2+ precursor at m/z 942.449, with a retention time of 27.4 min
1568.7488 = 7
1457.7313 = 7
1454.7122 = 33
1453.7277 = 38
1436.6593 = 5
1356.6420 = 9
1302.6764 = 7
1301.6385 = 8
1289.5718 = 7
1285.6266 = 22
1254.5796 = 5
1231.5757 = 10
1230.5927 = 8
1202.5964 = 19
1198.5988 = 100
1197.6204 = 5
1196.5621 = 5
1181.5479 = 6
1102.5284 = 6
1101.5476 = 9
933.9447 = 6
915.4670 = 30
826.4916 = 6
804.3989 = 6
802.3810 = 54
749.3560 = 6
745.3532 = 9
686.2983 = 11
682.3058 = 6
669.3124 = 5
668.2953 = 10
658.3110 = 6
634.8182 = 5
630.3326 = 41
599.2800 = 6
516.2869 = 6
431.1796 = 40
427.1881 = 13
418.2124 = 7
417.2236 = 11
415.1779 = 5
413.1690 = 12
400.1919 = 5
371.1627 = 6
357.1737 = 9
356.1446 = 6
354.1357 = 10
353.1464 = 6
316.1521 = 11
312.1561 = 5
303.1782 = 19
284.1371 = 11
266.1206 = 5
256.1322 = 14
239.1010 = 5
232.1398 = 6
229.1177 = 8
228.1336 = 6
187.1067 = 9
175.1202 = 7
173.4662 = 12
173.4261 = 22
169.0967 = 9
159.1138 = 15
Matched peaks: 175.1202 = y1 +R | 232.1398 = y2 +G | 303.1782 = y3 +A | 417.2236 = y4 +N | 516.2869 = y5 +V | 630.3326 = y6 +N | 745.3532 = y7 +D | 802.3810 = y8 +G | 915.4670 = y9 +L | 1101.5476 = y10 +W | 1198.5988 = y11 +P | 1285.6266 = y12 +S | 1356.6420 = y13 +A | 1453.7277 = y14 +P | 1568.7488 = y15 +D | 316.1521 = b2 +K[+58.0055]E | 431.1796 = b3 +D | 686.2983 = b6 +PAS | 1254.5796 = b11 | 400.1919 = y4-NH3 | 1181.5479 = y11-NH3 | 413.1690 = b3-H2O | 668.2953 = b6-H2O | 159.1138 = a1 | 933.9447 = parent-NH3(2+) | 169.0967 = internal PA | 256.1322 = internal PAS
Candidates, best first:
1) K[+58.0055]EDPASPWLGDNVNAGR [leaning, 65%]
2) [+58.0055]-KEDPASPWLGDNVNAGR [doubtful, 5%]
The peaks do not settle the modification site.
Neutral mass: 1882.883 Da

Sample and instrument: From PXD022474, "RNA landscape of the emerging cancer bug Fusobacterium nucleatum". Organism(s): Fusobacterium nucleatum subsp. nucleatum ATCC 23726. Conditions of this sample: strain: ATCC 23726. Peptides were generated by digestion with trypsin. Instrument = Orbitrap Fusion; fragmentation = HCD.